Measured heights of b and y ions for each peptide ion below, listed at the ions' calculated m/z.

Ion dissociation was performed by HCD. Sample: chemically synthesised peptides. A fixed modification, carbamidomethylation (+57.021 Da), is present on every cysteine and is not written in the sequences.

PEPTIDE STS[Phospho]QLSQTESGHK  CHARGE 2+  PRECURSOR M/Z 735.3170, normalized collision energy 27
[873.406, 999] = y8; [986.490, 310] = y9; [658.315, 260] = y6; [641.277, 200] = y11++; [786.374, 190] = y7; [428.225, 170] = y4; [557.778, 170] = y10++; [1114.549, 160] = y10; [557.268, 120] = y5; [189.087, 100] = b2;
[341.193, 100] = y3; [597.228, 100] = b5; [147.113, 90] = y1; [484.144, 70] = b4; [284.172, 50] = y2; [493.749, 40] = y9++; [1281.547, 40] = y11

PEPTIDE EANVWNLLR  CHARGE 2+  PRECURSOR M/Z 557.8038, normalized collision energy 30
[701.409, 999] = y5; [515.330, 350] = y4; [315.130, 170] = b3; [914.521, 170] = y7; [800.478, 160] = y6; [175.119, 90] = y1; [401.287, 80] = y3; [288.203, 70] = y2; [201.087, 50] = b2; [414.198, 50] = b4;
[985.558, 10] = y8

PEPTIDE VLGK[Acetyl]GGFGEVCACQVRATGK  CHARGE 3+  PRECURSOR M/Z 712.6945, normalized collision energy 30
[848.898, 999] = y16++; [962.462, 689] = y18++; [213.160, 220] = b2; [820.388, 200] = y15++; [1150.546, 200] = y10; [718.343, 170] = y13++; [919.478, 120] = y8; [933.951, 110] = y17++; [791.877, 100] = y14++; [990.515, 90] = y9;
[532.320, 80] = y5; [625.311, 80] = y11++; [1019.004, 70] = y19++; [147.113, 60] = y1; [575.776, 60] = y10++; [1249.614, 60] = y11; [204.134, 50] = y2; [270.181, 50] = b3; [440.287, 50] = b4; [759.447, 50] = y7;
[631.389, 40] = y6; [1435.678, 40] = y13; [305.182, 30] = y3; [689.832, 30] = y12++; [376.219, 20] = y4; [497.308, 10] = b5; [554.330, 10] = b6; [887.462, 10] = b9; [916.451, 10] = b17++

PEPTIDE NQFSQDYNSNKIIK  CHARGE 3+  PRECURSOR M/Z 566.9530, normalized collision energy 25
[728.875, 999] = y12++; [655.341, 559] = y11++; [243.109, 300] = b2; [547.796, 110] = y9++; [490.282, 100] = y8++; [611.825, 100] = y10++; [147.113, 80] = y1; [390.177, 60] = b3; [260.197, 50] = y2; [816.494, 50] = y7;
[702.451, 30] = y6; [792.904, 30] = y13++; [979.557, 30] = y8; [1094.584, 30] = y9; [373.281, 20] = y3; [408.751, 20] = y7++; [720.295, 20] = b6; [615.419, 10] = y5

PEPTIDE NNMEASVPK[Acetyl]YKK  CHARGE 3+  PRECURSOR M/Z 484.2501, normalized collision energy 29
[705.429, 999] = y5; [353.218, 430] = y5++; [481.787, 260] = y8++; [229.093, 190] = b2; [546.308, 150] = y9++; [611.829, 130] = y10++; [891.530, 110] = y7; [962.567, 110] = y8; [147.113, 90] = y1; [438.271, 80] = y3;
[446.269, 70] = y7++; [360.134, 60] = b3; [402.753, 60] = y6++; [804.498, 60] = y6; [608.377, 50] = y4; [1091.609, 40] = y9; [275.208, 20] = y2; [489.176, 20] = b4; [647.245, 20] = b6; [560.213, 10] = b5;
[668.850, 10] = y11++

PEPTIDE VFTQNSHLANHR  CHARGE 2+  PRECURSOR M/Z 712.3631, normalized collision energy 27
[589.295, 999] = y10++; [497.258, 569] = y4; [662.829, 470] = y11++; [247.144, 340] = b2; [610.342, 340] = y5; [590.293, 310] = b5; [175.119, 290] = y1; [747.401, 290] = y6; [834.433, 280] = y7; [948.476, 280] = y8;
[312.178, 240] = y2; [1177.582, 240] = y10; [538.771, 210] = y9++; [426.221, 200] = y3; [927.468, 160] = b8; [1076.534, 160] = y9; [998.505, 130] = b9; [348.192, 120] = b3; [1249.607, 90] = b11; [1112.548, 80] = b10;
[814.384, 70] = b7; [374.204, 60] = y6++; [474.742, 60] = y8++

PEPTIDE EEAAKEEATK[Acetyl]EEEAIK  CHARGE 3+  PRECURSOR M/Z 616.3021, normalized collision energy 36
[718.362, 999] = y6; [147.113, 599] = y1; [888.467, 529] = y7; [589.319, 480] = y5; [259.092, 410] = b2; [330.130, 300] = b3; [331.234, 300] = y3; [460.277, 290] = y4; [989.515, 280] = y8; [260.197, 270] = y2;
[529.262, 170] = b5; [444.737, 160] = y7++; [723.870, 130] = y12++; [1060.552, 130] = y9; [1318.637, 130] = y11; [794.907, 110] = y14++; [1189.595, 90] = y10; [495.261, 70] = y8++; [959.432, 70] = b9; [658.304, 40] = b6;
[759.388, 40] = y13++; [787.347, 40] = b7; [858.384, 40] = b8; [565.272, 30] = b10++

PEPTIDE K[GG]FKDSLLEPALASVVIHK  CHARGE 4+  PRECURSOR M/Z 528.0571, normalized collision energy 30
[517.821, 999] = y10++; [682.425, 410] = y6; [753.462, 380] = y7; [622.338, 340] = b10++; [538.293, 280] = b8++; [496.324, 270] = y4; [833.452, 270] = b6; [284.172, 210] = y2; [586.819, 170] = b9++; [345.550, 140] = y10+++;
[397.256, 140] = y3; [866.546, 140] = y8; [1075.578, 140] = b8; [595.393, 130] = y5; [946.536, 110] = b7; [377.235, 100] = y7++; [582.343, 100] = y11++; [678.880, 100] = b11++; [473.771, 90] = b7++; [720.367, 90] = b5;
[341.716, 80] = y6++; [1034.636, 80] = y10; [417.229, 70] = b6++; [638.885, 70] = y12++; [714.398, 70] = b12++; [937.583, 60] = y9; [147.113, 50] = y1; [390.214, 50] = b2; [433.777, 50] = y8++; [469.295, 50] = y9++;
[248.666, 30] = y4++; [298.200, 30] = y5++; [633.336, 30] = b4; [360.687, 20] = b5++; [757.914, 20] = b13++; [317.171, 10] = b4++; [1243.668, 10] = b10

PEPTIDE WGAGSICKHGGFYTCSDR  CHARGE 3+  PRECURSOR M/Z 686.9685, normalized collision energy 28
[936.909, 999] = y17++; [872.880, 571] = y15++; [908.399, 500] = y16++; [244.108, 285] = b2; [1062.431, 250] = y9; [801.320, 214] = y6; [942.893, 214] = b17++; [638.256, 178] = y5; [744.311, 178] = y12++; [800.853, 178] = y13++;
[844.369, 178] = y14++; [175.119, 143] = y1; [600.249, 143] = y10++; [1199.490, 143] = y10; [315.145, 107] = b3; [537.209, 71] = y4; [1005.409, 71] = y8; [948.388, 36] = y7